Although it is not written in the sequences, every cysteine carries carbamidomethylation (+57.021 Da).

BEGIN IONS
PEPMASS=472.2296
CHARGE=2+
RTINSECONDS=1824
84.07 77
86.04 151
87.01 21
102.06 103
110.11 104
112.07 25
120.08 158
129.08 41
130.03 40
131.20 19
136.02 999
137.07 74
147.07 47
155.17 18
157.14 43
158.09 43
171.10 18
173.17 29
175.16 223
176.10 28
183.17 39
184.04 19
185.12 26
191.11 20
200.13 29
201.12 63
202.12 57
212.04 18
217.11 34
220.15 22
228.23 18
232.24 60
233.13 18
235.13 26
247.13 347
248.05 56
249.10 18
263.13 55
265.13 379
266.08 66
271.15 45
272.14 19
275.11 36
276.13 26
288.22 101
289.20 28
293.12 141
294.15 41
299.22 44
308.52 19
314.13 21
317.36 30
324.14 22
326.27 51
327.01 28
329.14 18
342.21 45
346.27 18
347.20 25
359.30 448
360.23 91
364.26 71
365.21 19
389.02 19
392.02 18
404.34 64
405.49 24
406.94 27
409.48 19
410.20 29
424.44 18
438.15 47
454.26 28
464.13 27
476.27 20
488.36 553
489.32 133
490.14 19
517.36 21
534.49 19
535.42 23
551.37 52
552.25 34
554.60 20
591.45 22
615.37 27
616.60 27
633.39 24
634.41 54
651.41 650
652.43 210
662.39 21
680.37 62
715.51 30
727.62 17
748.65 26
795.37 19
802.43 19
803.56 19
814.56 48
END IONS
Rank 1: EYYEALR
Certainty: high
Modifications: none
Formula: C43H62N10O14
Precursor mass error: -0.1 ppm
Explained intensity: 60%
Backbone bonds with an ion: 5 of 6
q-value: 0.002
Peak assignments: {"immonium L/I": 86.04, "a1": 102.06, "immonium Y": 136.02, "y1-18": 157.14, "y1-17": 158.09, "y1": 175.16, "a2": 265.13, "b2-18": 275.11, "y2": 288.22, "b2": 293.12, "y3-17": 342.21, "y3": 359.30, "y3 13C": 360.23, "b3-18": 438.15, "y4": 488.36, "y4 13C": 489.32, "y5-18": 633.39, "y5-17": 634.41, "y5": 651.41, "y5 13C": 652.43}

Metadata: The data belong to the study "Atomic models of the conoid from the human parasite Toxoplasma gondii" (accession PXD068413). Organism: Toxoplasma gondii. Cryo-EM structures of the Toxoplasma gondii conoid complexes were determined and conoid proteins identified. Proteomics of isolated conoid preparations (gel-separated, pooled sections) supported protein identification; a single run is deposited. The digestion used trypsin. Instrument | Orbitrap Eclipse. Fragments were measured at unit resolution, so match them within 0.5 m/z.